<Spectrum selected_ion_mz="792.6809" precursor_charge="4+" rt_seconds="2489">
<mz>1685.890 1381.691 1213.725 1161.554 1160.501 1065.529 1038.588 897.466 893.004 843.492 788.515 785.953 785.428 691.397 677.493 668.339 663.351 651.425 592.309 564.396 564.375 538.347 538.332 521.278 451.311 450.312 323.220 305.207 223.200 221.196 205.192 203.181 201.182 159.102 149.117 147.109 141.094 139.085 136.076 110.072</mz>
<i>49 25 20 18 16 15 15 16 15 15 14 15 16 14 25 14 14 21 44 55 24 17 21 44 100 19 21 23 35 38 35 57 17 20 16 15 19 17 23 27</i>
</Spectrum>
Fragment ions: 451.31 y1, 564.40 y2, 677.49 y3, 521.28 b2, 668.34 b3, 1213.73 b5, 785.95 b8²⁺, 1685.89 b9, 893.00 b10²⁺, 788.52 y4-NH3, 305.21 tag ion
Sequence: (+304.21)-SEFK(+304.21)LELDDVTSNM(+15.99)EQIIK(+304.21)
Certainty: probable, 90%
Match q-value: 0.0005
Organism: Felis catus

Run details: The specimen is from Felis catus. The sample: time: 7 days post-infection. Digestion protease: trypsin. The experiment used TripleTOF 5600 as its mass spectrometer.